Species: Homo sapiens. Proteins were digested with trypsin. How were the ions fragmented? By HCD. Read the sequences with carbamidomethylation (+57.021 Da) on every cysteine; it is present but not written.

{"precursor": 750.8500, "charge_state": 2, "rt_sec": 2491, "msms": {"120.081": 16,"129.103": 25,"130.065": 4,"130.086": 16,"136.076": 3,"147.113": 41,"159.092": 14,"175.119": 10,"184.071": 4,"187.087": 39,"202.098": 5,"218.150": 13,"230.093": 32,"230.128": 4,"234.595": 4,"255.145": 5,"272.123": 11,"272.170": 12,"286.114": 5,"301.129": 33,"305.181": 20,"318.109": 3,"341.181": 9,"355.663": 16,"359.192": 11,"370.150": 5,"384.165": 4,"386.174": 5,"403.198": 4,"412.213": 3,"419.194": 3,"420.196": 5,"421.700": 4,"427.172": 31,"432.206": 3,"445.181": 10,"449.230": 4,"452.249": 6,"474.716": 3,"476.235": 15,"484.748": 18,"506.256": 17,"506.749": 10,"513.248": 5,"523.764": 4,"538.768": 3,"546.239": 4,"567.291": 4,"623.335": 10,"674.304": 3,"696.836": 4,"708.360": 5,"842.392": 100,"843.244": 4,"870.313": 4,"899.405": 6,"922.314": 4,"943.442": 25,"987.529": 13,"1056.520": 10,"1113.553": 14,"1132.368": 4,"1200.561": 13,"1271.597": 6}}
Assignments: 175.119 [y1 +R]; 272.170 [y2 +P]; 432.206 [y3 +C]; 546.239 [y4 +N]; 674.304 [y5 +Q]; 842.392 [y7 +PA]; 421.700 [y7++]; 943.442 [y8 +T]; 1056.520 [y9 +L]; 1113.553 [y10 +G]; 1200.561 [y11 +S]; 1271.597 [y12 +A]; 230.093 [b1 +[Carbamyl]-W]; 301.129 [b2 +A]; 445.181 [b4 +SG]; 255.145 [y2-NH3]; 370.150 [b3-H2O]; 427.172 [b4-H2O]; 202.098 [a1]; 359.192 [SGLT internal]; 159.092 [imm W]
Best candidate: [Carbamyl]-WASGLTPAQNCPR (probable, 90%)
Molecular formula: C63H97N21O20S
Theoretical neutral mass: 1499.6939 Da
Explained intensity: 47%
Protein match: Tapasin (TAPBP, O15533)
Measured neutral mass: 1499.685 Da
Order taken from the database: P7-A8